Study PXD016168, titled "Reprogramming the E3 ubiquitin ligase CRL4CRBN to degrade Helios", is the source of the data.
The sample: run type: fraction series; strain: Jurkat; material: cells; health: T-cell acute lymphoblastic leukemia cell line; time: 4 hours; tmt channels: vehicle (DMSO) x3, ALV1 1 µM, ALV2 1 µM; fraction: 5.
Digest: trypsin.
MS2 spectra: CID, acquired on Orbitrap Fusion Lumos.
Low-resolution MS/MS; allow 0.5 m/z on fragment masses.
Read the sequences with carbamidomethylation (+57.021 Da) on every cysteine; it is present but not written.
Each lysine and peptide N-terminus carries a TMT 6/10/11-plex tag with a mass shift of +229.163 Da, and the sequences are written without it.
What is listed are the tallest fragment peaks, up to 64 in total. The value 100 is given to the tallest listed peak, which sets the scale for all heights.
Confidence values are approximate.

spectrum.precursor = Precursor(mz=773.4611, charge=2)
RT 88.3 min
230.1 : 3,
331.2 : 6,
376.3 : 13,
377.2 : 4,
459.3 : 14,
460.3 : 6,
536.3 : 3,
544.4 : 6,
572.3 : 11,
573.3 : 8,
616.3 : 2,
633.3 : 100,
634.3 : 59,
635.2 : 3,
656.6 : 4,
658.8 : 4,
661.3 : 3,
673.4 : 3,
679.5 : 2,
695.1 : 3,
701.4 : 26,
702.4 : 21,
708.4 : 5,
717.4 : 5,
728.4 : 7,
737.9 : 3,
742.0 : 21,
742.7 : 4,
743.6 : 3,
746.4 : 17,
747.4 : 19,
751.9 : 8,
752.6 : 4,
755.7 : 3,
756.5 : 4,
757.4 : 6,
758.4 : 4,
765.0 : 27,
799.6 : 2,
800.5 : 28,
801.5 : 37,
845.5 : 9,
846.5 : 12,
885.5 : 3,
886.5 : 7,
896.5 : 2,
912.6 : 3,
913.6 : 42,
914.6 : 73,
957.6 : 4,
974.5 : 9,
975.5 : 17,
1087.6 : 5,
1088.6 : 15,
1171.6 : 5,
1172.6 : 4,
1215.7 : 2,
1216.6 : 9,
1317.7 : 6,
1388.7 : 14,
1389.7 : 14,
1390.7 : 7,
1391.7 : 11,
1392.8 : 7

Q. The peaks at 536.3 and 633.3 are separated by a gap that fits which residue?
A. The gap comes to 97.0. The residue that fits is proline (P), residue mass 97.1.

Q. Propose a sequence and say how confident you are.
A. TQIEVIPCK - near certain, 99%

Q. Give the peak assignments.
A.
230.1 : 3 ?,
331.2 : 6 b1,
376.3 : 13 y1,
377.2 : 4 y1 M+1,
459.3 : 14 b2,
460.3 : 6 ?,
536.3 : 3 y2,
544.4 : 6 ?,
572.3 : 11 b3,
573.3 : 8 ?,
616.3 : 2 y3-NH3,
633.3 : 100 y3,
634.3 : 59 ?,
635.2 : 3 ?,
656.6 : 4 ?,
658.8 : 4 ?,
661.3 : 3 ?,
673.4 : 3 a4,
679.5 : 2 ?,
695.1 : 3 ?,
701.4 : 26 b4,
702.4 : 21 ?,
708.4 : 5 ?,
717.4 : 5 ?,
728.4 : 7 y4-H2O,
737.9 : 3 ?,
742.0 : 21 ?,
742.7 : 4 ?,
743.6 : 3 ?,
746.4 : 17 y4,
747.4 : 19 ?,
751.9 : 8 ?,
752.6 : 4 ?,
755.7 : 3 ?,
756.5 : 4 ?,
757.4 : 6 ?,
758.4 : 4 ?,
765.0 : 27 ?,
799.6 : 2 ?,
800.5 : 28 b5,
801.5 : 37 ?,
845.5 : 9 y5,
846.5 : 12 ?,
885.5 : 3 ?,
886.5 : 7 ?,
896.5 : 2 b6-NH3,
912.6 : 3 ?,
913.6 : 42 b6,
914.6 : 73 ?,
957.6 : 4 y6-NH3,
974.5 : 9 y6,
975.5 : 17 ?,
1087.6 : 5 y7,
1088.6 : 15 ?,
1171.6 : 5 ?,
1172.6 : 4 ?,
1215.7 : 2 y8,
1216.6 : 9 ?,
1317.7 : 6 ?,
1388.7 : 14 ?,
1389.7 : 14 ?,
1390.7 : 7 ?,
1391.7 : 11 ?,
1392.8 : 7 ?

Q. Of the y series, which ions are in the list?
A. y1, y2, y3, y4, y5, y6, y7 and y8.